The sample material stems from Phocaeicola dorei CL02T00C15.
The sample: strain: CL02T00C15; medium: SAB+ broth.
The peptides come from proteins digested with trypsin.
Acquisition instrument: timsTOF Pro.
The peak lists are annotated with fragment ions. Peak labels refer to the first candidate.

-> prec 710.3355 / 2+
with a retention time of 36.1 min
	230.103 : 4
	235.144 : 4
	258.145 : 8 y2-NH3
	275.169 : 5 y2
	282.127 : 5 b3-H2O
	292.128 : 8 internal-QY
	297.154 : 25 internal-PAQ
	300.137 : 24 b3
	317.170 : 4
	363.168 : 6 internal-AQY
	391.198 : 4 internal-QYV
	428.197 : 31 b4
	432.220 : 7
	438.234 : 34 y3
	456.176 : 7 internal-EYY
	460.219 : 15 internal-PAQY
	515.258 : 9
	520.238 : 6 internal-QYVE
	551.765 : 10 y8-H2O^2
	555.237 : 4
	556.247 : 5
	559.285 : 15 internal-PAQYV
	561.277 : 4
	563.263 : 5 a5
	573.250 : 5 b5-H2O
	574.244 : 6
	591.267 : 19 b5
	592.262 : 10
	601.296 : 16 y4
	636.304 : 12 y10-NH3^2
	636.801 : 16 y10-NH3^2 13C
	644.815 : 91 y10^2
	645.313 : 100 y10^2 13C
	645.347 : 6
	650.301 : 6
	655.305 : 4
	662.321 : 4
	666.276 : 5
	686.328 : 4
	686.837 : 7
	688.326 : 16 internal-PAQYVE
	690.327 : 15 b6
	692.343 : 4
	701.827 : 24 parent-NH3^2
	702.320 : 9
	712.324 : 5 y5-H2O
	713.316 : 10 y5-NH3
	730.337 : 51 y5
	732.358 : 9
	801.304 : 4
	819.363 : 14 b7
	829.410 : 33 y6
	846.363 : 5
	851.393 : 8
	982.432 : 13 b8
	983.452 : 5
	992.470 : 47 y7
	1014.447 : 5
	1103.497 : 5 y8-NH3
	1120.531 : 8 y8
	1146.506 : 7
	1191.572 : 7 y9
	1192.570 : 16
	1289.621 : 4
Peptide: MPAQYVEYYQK - 99%
Monoisotopic mass: 1418.6540 Da
Matched intensity: 81%
Cleavages seen: 9 of 10
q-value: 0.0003
Precursor neutral mass: 1418.656 Da